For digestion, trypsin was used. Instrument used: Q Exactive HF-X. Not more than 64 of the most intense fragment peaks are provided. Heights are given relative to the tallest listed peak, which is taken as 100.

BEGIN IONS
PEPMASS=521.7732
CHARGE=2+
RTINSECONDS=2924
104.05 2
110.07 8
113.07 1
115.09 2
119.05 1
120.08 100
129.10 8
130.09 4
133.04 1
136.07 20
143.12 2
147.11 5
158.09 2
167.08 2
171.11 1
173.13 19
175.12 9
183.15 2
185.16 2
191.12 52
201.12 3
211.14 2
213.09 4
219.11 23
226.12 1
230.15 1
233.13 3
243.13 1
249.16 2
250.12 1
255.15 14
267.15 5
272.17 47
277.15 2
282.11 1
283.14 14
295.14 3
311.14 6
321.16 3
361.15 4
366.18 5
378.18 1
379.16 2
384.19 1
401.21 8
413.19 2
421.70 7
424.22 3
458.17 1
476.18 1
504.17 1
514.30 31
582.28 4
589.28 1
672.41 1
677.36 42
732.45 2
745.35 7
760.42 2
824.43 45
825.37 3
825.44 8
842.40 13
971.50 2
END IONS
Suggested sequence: AFFYLEPR
Reliability: firm
Next best: -
Mods: none | Explained intensity: 76% | Bonds covered: 7 of 7 | Precursor neutral mass: 1041.532 Da
Peak annotations: [(120.08, "immonium F"), (136.07, "immonium Y"), (158.09, "y1-17"), (175.12, "y1"), (191.12, "a2"), (219.11, "b2"), (243.13, "int LE"), (249.16, "int YL-28"), (255.15, "y2-17"), (267.15, "int FF-28"), (272.17, "y2"), (277.15, "int YL"), (283.14, "int FY-28"), (295.14, "int FF"), (311.14, "int FY"), (366.18, "b3"), (384.19, "y3-17"), (401.21, "y3"), (424.22, "int FYL"), (514.30, "y4"), (677.36, "y5"), (824.43, "y6"), (971.50, "y7")]